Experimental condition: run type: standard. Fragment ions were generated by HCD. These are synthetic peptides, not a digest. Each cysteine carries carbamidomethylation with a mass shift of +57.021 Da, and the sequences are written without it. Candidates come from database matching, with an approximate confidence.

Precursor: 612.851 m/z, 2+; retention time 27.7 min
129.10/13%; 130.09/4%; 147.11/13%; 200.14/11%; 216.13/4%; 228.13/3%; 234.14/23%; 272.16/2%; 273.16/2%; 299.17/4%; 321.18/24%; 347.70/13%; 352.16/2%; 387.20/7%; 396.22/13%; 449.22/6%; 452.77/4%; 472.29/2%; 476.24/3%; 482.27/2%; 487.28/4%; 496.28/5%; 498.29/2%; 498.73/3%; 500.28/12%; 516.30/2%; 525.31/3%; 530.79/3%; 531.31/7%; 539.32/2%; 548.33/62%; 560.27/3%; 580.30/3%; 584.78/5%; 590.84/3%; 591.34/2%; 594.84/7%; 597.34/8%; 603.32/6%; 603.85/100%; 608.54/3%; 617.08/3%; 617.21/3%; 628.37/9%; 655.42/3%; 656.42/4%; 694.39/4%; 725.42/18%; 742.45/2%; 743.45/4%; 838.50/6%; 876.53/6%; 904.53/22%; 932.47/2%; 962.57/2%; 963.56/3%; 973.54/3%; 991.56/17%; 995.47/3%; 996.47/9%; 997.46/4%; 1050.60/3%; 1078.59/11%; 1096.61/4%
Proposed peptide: ETRLPPPLSSK
Match probability: 0.99
Formula: C54H93N15O17 | Intensity explained: 79% | Backbone bonds with an ion: 9 of 10 | Stretches of unproven order: T2-R3
Annotated peaks:
129.10/13% = y1-H2O; 130.09/4% = y1-NH3; 147.11/13% = y1; 200.14/11% = n/a; 216.13/4% = y2-H2O; 228.13/3% = n/a; 234.14/23% = y2; 272.16/2% = n/a; 273.16/2% = n/a; 299.17/4% = b5 2+; 321.18/24% = y3; 347.70/13% = b6 2+; 352.16/2% = n/a; 387.20/7% = b3; 396.22/13% = b7 2+; 449.22/6% = n/a; 452.77/4% = b8 2+; 472.29/2% = a4; 476.24/3% = n/a; 482.27/2% = b4-H2O; 487.28/4% = b9-H2O 2+; 496.28/5% = b9 2+; 498.29/2% = n/a; 498.73/3% = n/a; 500.28/12% = b4; 516.30/2% = n/a; 525.31/3% = n/a; 530.79/3% = b10-H2O 2+; 531.31/7% = y5; 539.32/2% = y10-H2O 2+; 548.33/62% = y10 2+; 560.27/3% = n/a; 580.30/3% = b5-NH3; 584.78/5% = n/a; 590.84/3% = n/a; 591.34/2% = n/a; 594.84/7% = n/a; 597.34/8% = b5; 603.32/6% = n/a; 603.85/100% = precursor-H2O 2+; 608.54/3% = n/a; 617.08/3% = n/a; 617.21/3% = n/a; 628.37/9% = y6; 655.42/3% = n/a; 656.42/4% = n/a; 694.39/4% = b6; 725.42/18% = y7; 742.45/2% = n/a; 743.45/4% = n/a; 838.50/6% = y8; 876.53/6% = a8; 904.53/22% = b8; 932.47/2% = n/a; 962.57/2% = n/a; 963.56/3% = a9; 973.54/3% = n/a; 991.56/17% = b9; 995.47/3% = n/a; 996.47/9% = n/a; 997.46/4% = n/a; 1050.60/3% = a10; 1078.59/11% = b10; 1096.61/4% = n/a